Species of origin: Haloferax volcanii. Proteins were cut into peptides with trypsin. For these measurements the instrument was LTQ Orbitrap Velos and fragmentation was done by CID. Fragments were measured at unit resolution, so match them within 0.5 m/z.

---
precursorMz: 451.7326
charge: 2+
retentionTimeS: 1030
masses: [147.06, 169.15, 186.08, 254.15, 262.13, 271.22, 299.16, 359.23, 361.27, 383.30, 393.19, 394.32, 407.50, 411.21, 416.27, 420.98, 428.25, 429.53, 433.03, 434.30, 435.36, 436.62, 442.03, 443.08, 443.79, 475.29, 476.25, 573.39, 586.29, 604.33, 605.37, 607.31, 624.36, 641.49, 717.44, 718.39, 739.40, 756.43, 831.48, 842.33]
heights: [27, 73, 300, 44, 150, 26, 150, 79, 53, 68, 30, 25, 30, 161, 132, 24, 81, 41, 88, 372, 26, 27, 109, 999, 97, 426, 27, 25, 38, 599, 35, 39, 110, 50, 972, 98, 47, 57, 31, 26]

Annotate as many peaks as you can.
147.06 y1+
169.15 b2-NH3+
186.08 b2+
262.13 y2+
271.22 a3+
299.16 b3+
359.23 y6++
361.27 y3+
411.21 b4-NH3+
416.27 y7++
428.25 b4+
443.08 prec-H2O++
475.29 y4+
476.25 y4+ M+1
586.29 y5-H2O+
604.33 y5+
605.37 y5+ M+1
624.36 b6-NH3+
641.49 b6+
717.44 y6+
718.39 y6+ M+1
739.40 b7-NH3+
756.43 b7+
831.48 y7+

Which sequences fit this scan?
ANLENVDK [high]

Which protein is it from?
HGPRTase-like protein 1 (HVO_1072, D4GVR1), residues 49 to 56.